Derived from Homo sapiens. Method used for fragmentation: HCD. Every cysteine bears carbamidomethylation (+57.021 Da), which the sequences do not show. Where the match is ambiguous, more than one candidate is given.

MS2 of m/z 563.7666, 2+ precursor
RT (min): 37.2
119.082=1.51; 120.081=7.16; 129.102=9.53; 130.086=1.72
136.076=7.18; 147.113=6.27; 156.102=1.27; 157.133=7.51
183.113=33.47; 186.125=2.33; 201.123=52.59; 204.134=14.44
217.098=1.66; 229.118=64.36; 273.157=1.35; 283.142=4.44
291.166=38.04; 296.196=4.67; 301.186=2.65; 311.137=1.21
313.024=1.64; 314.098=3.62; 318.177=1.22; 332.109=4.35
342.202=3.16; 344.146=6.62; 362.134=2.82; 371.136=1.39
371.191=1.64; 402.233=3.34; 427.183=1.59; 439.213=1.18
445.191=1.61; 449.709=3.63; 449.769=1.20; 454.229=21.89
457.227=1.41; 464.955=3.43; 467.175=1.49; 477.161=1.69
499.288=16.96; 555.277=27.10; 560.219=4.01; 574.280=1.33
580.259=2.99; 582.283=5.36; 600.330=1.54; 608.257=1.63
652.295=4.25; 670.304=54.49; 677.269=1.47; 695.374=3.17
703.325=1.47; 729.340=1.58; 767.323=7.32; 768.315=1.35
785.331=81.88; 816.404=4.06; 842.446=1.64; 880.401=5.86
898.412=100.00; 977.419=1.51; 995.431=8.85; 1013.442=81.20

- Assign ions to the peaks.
  - y(1), 147.113
- y(2), 204.134
- y(3), 291.166
- y(4), 454.229
- y(5), 555.277
- y(6), 670.304
- y(7), 785.331
- y(8), 898.412
- y(8)++, 449.709
- y(9), 1013.442
- b(2), 229.118
- b(3), 342.202
- b(4), 457.227
- y(1)-H2O, 129.102
- y(1)-NH3, 130.086
- y(2)-H2O, 186.125
- y(3)-H2O, 273.157
- y(6)-H2O, 652.295
- y(7)-H2O, 767.323
- y(8)-H2O, 880.401
- y(9)-H2O, 995.431
- a(2), 201.123
- internal-N[Deamidated]DT-H2O, 314.098
- internal-N[Deamidated]DT, 332.109
- internal-DLN[Deamidated], 344.146
- internal-LN[Deamidated]DT, 445.191
- internal-DTYS, 467.175
- Imm-Y, 136.076

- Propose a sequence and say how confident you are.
  LDLN[Deamidated]DTYSGK
Estimated probability: 0.99